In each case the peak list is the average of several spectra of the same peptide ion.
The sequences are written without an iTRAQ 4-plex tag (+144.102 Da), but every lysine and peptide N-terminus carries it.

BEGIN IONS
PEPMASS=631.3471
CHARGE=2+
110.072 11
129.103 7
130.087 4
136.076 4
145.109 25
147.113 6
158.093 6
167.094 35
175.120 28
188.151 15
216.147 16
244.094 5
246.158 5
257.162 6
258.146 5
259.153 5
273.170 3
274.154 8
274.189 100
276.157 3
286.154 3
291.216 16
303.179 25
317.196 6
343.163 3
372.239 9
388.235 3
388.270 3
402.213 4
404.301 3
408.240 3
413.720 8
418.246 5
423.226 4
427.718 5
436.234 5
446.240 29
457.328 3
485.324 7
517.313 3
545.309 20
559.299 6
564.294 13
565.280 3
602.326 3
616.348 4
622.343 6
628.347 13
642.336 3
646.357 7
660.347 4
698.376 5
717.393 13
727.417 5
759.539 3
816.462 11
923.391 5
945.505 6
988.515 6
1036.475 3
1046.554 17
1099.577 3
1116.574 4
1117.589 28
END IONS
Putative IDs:
1) ATEVTVQDVR (99%)
PTMs: only the fixed ones
Intensity explained: 56%
Stretches of unproven order: V6-D8
Ion assignments: 145.109 [cleaved tag], 158.093 [y1-NH3], 175.120 [y1], 188.151 [a1], 216.147 [b1], 244.094 [int(QD)], 257.162 [y2-NH3], 274.189 [y2], 317.196 [b2], 343.163 [int(VQD)], 418.246 [a3], 446.240 [b3], 517.313 [a4], 545.309 [b4], 616.348 [y5], 622.343 [prec-H2O^2+], 628.347 [b5-H2O], 646.357 [b5], 717.393 [y6], 727.417 [b6-H2O], 816.462 [y7], 945.505 [y8], 988.515 [b8], 1046.554 [y9]

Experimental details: Origin (species): Plasmodium falciparum. Fragmentation by HCD.